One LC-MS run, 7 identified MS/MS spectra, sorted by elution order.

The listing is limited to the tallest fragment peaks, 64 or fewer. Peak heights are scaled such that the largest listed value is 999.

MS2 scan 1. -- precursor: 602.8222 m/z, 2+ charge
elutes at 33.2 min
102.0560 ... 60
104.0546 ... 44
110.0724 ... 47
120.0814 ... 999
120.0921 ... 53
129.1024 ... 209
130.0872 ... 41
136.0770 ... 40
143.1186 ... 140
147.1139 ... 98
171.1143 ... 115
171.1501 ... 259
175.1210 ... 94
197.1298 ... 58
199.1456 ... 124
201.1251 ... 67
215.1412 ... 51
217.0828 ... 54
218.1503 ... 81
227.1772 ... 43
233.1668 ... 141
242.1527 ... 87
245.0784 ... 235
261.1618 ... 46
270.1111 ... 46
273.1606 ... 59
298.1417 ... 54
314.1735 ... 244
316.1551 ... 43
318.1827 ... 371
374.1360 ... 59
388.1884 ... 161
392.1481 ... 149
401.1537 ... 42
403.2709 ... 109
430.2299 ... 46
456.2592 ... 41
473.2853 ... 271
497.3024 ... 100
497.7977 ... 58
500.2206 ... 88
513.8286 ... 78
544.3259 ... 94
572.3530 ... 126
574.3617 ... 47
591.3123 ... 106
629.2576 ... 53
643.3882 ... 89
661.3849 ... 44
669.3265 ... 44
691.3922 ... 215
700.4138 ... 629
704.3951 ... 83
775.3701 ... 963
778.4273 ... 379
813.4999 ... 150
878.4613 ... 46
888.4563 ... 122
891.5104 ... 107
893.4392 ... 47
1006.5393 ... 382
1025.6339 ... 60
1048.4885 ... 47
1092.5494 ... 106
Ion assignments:
175.1210 → y1
473.2853 → y4
572.3530 → y5
643.3882 → y6
700.4138 → y7
813.4999 → y8
245.0784 → b2
392.1481 → b3
456.2592 → y4-NH3
374.1360 → b3-H2O
102.0560 → a1
217.0828 → a2
242.1527 → internal-LGA
318.1827 → internal-FLG
120.0814 → immonium F
Rank 1: EDFLGAVALNR
Assignment confidence: secure
Other possibilities: none in contention
Theoretical neutral mass: 1203.6248 Da; Mass error: +4.2 ppm; Intensity explained: 37%; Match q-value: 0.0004
Likely interfering peptide: VVDLSFAGGLAR, 2+, precursor 602.84. Ions: b2 199.1456, b3 314.1735, y6 544.3259, y7 691.3922, y8 778.4273, y9 891.5104, y10 1006.5393

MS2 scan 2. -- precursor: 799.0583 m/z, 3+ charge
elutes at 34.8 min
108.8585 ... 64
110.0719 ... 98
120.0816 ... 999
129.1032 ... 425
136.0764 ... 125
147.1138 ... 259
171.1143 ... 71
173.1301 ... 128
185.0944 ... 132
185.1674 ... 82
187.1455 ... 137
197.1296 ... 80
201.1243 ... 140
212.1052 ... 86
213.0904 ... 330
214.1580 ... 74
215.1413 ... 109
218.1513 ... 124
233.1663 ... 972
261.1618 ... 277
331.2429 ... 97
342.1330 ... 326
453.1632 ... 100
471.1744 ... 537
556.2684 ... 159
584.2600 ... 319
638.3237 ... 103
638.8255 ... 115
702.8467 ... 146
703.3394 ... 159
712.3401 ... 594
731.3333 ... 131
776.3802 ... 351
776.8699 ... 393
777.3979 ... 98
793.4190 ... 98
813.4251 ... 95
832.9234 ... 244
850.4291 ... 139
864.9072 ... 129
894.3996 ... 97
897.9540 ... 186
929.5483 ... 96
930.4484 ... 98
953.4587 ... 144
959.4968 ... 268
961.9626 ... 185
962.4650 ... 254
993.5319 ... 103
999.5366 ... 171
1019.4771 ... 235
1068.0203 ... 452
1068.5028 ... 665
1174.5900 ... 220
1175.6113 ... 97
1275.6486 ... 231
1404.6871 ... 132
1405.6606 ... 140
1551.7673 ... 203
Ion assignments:
147.1138 → y1
218.1513 → y2
959.4968 → y8
1174.5900 → y10
1275.6486 → y11
638.3237 → y11++
1404.6871 → y12
702.8467 → y12++
1551.7673 → y13
776.3802 → y13++
832.9234 → y14++
961.9626 → y16++
1019.4771 → y17++
1068.0203 → y18++
712.3401 → y18+++
261.1618 → b2
731.3333 → b6
129.1032 → y1-H2O
201.1243 → y2-NH3
953.4587 → y16-NH3++
233.1663 → a2
703.3394 → a6
185.0944 → internal-PD-CO
187.1455 → internal-TL-CO
197.1296 → internal-TL-H2O
213.0904 → internal-PD
215.1413 → internal-TL
342.1330 → internal-PDE
471.1744 → internal-PDEE
584.2600 → internal-PDEEI
110.0719 → immonium H
120.0816 → immonium F
638.8255 → y11++ iso1
962.4650 → y16++ iso1
Rank 1: FLPDEEIFETSQFNHETLAK
Assignment confidence: secure
Other possibilities: none in contention
Theoretical neutral mass: 2394.1380 Da; Mass error: +6.3 ppm; Intensity explained: 72%; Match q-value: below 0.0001

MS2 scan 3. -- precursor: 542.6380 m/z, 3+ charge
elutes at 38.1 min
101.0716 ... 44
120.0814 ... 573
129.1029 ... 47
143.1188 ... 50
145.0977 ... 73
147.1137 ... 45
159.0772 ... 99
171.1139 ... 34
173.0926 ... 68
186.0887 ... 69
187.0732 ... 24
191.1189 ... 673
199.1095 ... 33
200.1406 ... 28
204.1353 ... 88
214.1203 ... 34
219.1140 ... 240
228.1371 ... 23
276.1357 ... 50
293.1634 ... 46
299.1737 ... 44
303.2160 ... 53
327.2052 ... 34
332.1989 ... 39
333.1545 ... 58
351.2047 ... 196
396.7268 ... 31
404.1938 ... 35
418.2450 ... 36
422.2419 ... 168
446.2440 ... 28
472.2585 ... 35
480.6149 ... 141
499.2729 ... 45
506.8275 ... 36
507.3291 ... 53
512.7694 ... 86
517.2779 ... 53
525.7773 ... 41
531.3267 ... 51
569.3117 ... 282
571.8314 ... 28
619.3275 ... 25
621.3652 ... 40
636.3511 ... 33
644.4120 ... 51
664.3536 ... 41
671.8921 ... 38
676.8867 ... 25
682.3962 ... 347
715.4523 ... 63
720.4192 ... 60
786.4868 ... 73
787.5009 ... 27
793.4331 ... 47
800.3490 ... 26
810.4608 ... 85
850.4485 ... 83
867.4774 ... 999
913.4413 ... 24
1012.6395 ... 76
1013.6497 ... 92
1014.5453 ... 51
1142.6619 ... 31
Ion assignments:
303.2160 → y2
418.2450 → y3
531.3267 → y4
644.4120 → y5
715.4523 → y6
786.4868 → y7
1142.6619 → y10
571.8314 → y10++
621.3652 → y11++
671.8921 → y12++
720.4192 → y13++
480.6149 → y13+++
187.0732 → b2
159.0772 → a2
Rank 1: DAPTVNELAALIDKR
Assignment confidence: probable
Other possibilities: none in contention
Theoretical neutral mass: 1624.8784 Da; Mass error: +8.4 ppm; Intensity explained: 13%; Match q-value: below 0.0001
Likely interfering peptide: AFGQLFAFGK, 2+, precursor 543.30. Ions: y1 147.1137, y2 204.1353, b2 219.1140, b3 276.1357, y3 351.2047, b4 404.1938, y4 422.2419, b5 517.2779, y5 569.3117, b6 664.3536, y6 682.3962, y7 810.4608, y8 867.4774, y9 1014.5453

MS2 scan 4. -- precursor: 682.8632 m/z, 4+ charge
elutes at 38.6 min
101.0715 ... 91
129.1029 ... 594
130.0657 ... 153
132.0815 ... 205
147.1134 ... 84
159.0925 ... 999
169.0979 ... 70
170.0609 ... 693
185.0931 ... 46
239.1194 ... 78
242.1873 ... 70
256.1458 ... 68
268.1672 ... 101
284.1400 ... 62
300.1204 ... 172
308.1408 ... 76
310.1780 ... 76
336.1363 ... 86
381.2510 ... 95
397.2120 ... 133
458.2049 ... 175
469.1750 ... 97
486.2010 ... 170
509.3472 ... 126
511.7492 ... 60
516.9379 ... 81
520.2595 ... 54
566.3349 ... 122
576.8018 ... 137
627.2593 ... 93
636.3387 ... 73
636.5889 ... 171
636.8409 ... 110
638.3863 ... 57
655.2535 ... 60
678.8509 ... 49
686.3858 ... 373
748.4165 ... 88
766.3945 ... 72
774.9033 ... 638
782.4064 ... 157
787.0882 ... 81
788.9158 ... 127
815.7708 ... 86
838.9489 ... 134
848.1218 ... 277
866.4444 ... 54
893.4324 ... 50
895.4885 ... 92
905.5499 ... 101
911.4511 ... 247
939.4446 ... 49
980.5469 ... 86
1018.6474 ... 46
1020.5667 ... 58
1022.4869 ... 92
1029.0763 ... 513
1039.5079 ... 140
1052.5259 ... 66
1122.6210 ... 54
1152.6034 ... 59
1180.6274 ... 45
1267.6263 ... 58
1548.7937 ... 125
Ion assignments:
147.1134 → y1
310.1780 → y2
566.3349 → y4
782.4064 → y6
911.4511 → y7
1039.5079 → y8
520.2595 → y8++
1152.6034 → y9
576.8018 → y9++
1267.6263 → y10
1548.7937 → y13
774.9033 → y13++
516.9379 → y13+++
838.9489 → y14++
895.4885 → y15++
980.5469 → y17++
1029.0763 → y18++
686.3858 → y18+++
748.4165 → y19+++
815.7708 → y21+++
848.1218 → y22+++
636.3387 → y22++++
284.1400 → b2
486.2010 → b4
939.4446 → b8
1052.5259 → b9
1180.6274 → b10
788.9158 → b14++
129.1029 → y1-H2O
893.4324 → y7-H2O
1022.4869 → y8-NH3
511.7492 → y8-NH3++
766.3945 → y13-NH3++
1020.5667 → y18-NH3++
256.1458 → a2
458.2049 → a4
169.0979 → internal-PA
185.0931 → internal-PS
242.1873 → internal-LK
268.1672 → internal-PGL
300.1204 → internal-PSD
381.2510 → internal-PGLL
397.2120 → internal-PALD
509.3472 → internal-PGLLK
101.0715 → immonium Q
159.0925 → immonium W
636.5889 → y22++++ iso1
636.8409 → y22++++ iso2
Rank 1: WPSDWPGLLKPALDIQETDKQYK
Assignment confidence: secure
Other possibilities: none in contention
Theoretical neutral mass: 2727.3908 Da; Mass error: +12.0 ppm; Intensity explained: 79%; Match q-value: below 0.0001

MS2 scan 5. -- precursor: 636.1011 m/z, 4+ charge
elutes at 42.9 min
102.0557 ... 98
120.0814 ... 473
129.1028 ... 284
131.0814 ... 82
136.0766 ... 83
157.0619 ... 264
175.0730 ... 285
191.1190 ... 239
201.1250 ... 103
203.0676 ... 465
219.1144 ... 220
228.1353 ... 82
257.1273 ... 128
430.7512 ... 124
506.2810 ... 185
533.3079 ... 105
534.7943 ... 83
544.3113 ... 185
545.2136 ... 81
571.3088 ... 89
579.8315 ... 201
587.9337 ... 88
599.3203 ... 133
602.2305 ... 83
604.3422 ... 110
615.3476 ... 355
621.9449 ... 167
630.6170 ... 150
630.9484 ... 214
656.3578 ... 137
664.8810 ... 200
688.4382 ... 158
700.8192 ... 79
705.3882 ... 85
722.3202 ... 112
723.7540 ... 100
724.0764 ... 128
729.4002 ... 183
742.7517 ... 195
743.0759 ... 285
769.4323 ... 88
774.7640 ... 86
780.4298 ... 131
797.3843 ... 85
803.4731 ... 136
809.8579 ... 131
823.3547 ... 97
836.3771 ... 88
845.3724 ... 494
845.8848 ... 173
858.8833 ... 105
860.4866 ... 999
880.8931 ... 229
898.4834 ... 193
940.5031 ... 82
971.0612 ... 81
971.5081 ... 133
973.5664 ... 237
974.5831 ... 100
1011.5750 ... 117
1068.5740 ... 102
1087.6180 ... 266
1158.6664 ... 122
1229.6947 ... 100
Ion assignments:
688.4382 → y6
803.4731 → y7
860.4866 → y8
430.7512 → y8++
973.5664 → y9
1087.6180 → y10
544.3113 → y10++
1158.6664 → y11
579.8315 → y11++
1229.6947 → y12
615.3476 → y12++
664.8810 → y13++
729.4002 → y14++
971.0612 → y18++
723.7540 → y20+++
742.7517 → y21+++
780.4298 → y22+++
203.0676 → b2
971.5081 → b9
129.1028 → y1-H2O
571.3088 → y11-NH3++
656.3578 → y13-NH3++
175.0730 → a2
228.1353 → internal-NL
257.1273 → internal-AAN
102.0557 → immonium E
Rank 1: SDLGPMLKEIEVAANLGDATQLKK
Assignment confidence: secure
Other possibilities: none in contention
Theoretical neutral mass: 2540.3520 Da; Mass error: +9.2 ppm; Intensity explained: 49%; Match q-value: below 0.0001

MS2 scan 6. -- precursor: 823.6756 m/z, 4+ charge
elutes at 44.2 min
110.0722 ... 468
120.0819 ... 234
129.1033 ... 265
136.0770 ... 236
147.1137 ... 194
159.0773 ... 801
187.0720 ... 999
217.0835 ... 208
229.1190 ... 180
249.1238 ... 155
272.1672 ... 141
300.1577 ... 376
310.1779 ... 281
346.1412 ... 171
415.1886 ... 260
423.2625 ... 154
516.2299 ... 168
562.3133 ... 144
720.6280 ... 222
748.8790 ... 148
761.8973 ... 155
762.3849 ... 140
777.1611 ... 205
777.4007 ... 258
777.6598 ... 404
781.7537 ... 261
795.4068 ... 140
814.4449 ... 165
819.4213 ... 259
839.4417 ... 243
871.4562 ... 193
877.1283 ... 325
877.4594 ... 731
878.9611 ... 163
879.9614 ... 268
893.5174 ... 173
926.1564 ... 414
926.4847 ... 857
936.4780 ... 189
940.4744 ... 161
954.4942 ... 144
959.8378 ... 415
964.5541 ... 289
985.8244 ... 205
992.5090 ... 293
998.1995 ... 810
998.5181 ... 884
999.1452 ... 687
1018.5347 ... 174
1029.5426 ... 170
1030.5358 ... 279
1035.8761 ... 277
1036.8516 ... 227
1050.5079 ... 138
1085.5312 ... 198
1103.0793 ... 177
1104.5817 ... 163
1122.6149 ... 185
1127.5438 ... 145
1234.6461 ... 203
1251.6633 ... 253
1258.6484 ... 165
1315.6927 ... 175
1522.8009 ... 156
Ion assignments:
147.1137 → y1
310.1779 → y2
423.2625 → y3
893.5174 → y7
964.5541 → y8
1122.6149 → y10
1251.6633 → y11
1522.8009 → y14
761.8973 → y14++
879.9614 → y16++
1029.5426 → y19++
1103.0793 → y20++
1258.6484 → y23++
839.4417 → y23+++
877.1283 → y24+++
926.1564 → y25+++
959.8378 → y26+++
1035.8761 → y28+++
777.1611 → y28++++
187.0720 → b2
300.1577 → b3
415.1886 → b4
516.2299 → b5
1085.5312 → b20++
129.1033 → y1-H2O
1234.6461 → y11-NH3
871.4562 → y16-NH3++
159.0773 → a2
272.1672 → a3
819.4213 → p-NH3++++
217.0835 → internal-DT
229.1190 → internal-LD
249.1238 → internal-TF
110.0722 → immonium H
120.0819 → immonium F
136.0770 → immonium Y
877.4594 → y24+++ iso1
926.4847 → y25+++ iso1
Rank 1: DALDTFLSSHFSVLHVDGVESAADNKLLYK
Assignment confidence: secure
Other possibilities: none in contention
Theoretical neutral mass: 3290.6459 Da; Mass error: +8.3 ppm; Intensity explained: 62%; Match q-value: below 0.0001

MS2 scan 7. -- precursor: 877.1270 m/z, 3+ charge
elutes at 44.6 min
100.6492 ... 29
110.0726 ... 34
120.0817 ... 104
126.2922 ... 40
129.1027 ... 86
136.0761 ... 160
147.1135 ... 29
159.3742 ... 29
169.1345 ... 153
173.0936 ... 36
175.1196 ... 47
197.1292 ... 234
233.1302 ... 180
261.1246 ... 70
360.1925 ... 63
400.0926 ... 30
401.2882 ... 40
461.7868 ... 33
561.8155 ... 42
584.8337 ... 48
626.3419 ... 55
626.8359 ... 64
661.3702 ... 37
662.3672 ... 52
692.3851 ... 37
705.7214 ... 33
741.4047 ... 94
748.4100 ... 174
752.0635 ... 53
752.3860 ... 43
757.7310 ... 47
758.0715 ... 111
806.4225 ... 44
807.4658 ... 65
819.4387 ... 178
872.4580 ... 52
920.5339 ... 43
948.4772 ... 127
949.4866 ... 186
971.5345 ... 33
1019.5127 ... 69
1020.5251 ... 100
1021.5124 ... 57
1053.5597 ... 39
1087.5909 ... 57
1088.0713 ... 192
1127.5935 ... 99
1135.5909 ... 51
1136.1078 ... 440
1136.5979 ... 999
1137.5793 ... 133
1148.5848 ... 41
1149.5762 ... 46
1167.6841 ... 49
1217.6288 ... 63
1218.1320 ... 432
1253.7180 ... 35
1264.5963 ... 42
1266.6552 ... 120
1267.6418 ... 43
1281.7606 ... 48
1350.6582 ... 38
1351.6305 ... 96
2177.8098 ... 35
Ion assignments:
175.1196 → y1
401.2882 → y3
661.3702 → y5
748.4100 → y6
819.4387 → y7
948.4772 → y8
1019.5127 → y9
1135.5909 → y20++
197.1292 → b2
360.1925 → b3
741.4047 → b13++
169.1345 → a2
136.0761 → immonium Y
Rank 1: VPYPPLRTELISDEAEASMELLR
Assignment confidence: secure
Other possibilities: none in contention
Theoretical neutral mass: 2628.3469 Da; Mass error: +4.7 ppm; Intensity explained: 22%; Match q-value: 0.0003

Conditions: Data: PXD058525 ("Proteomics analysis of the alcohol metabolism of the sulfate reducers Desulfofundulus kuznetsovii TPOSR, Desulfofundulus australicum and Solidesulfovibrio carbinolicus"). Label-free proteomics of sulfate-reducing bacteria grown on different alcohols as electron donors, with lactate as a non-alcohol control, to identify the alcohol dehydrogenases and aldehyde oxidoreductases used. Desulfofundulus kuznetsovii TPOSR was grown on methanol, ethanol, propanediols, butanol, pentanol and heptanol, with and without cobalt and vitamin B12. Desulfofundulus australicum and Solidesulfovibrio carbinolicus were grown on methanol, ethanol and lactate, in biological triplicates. Sample conditions: material: cells; genotype: wild type; treatment: electron donor: methanol; dose: 20 mM; medium: sulfate basal medium with cobalt and vitamin B12; time: mid-exponential phase. Digested with trypsin. Tandem mass spectra were obtained on Orbitrap Exploris 480 by means of HCD fragmentation.